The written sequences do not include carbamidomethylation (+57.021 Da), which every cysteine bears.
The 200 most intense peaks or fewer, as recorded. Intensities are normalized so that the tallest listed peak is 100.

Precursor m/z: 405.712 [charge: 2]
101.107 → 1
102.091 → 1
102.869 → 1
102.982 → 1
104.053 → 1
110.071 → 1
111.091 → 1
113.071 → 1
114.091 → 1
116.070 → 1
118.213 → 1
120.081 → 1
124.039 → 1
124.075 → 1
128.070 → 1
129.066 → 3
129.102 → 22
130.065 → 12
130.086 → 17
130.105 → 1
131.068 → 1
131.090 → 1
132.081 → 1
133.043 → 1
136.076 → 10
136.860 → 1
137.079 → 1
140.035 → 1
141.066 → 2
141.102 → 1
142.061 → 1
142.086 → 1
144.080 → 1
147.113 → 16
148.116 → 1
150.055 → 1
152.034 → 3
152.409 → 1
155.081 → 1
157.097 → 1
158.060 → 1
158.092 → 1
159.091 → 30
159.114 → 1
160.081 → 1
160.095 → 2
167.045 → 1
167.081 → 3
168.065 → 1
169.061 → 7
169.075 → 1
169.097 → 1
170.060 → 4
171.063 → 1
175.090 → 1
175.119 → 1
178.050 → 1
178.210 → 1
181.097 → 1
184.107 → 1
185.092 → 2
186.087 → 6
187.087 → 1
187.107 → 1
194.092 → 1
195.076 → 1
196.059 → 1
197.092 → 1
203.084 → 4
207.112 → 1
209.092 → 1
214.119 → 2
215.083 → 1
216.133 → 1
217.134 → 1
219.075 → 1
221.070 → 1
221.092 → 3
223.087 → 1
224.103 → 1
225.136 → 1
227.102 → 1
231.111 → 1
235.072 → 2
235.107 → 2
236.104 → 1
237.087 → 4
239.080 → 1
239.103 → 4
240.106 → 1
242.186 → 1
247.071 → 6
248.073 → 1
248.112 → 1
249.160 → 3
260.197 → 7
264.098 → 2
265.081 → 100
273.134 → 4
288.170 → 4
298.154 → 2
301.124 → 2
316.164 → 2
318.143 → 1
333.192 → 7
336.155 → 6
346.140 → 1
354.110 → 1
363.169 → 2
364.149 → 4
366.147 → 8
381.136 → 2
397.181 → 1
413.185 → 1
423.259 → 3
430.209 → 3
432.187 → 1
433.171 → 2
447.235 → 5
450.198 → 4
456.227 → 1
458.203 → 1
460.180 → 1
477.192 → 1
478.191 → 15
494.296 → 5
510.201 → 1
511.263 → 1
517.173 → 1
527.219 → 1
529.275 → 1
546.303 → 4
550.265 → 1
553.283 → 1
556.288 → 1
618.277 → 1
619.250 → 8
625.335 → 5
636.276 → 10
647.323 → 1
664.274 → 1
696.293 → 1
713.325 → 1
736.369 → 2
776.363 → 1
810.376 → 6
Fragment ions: 101.107 imm(K) | 104.053 imm(M) | 129.102 y1-H2O | 130.086 y1-NH3 | 130.105 y1-H2O iso1 | 131.090 y1-NH3 iso1 | 136.076 imm(Y) | 137.079 imm(Y) iso1 | 147.113 y1 | 148.116 y1 iso1 | 158.092 a2 | 169.061 b2-NH3 | 186.087 b2 | 242.186 y2-H2O | 260.197 y2 | 423.259 y3 | 494.296 y4 | 625.335 y5 | 736.369 y6-NH3
Putative peptide: GQMAYIK
Estimated probability: 0.98
Modifications: none | Chemical formula: C36H59N9O10S | Intensity explained: 23% | Bond coverage: 5 of 6 | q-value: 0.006 | Order not fixed by the main ion series: G1-Q2

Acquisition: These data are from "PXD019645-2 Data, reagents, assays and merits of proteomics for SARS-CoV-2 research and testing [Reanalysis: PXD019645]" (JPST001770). Digestion enzyme: trypsin. MS instrument: Orbitrap Fusion Lumos.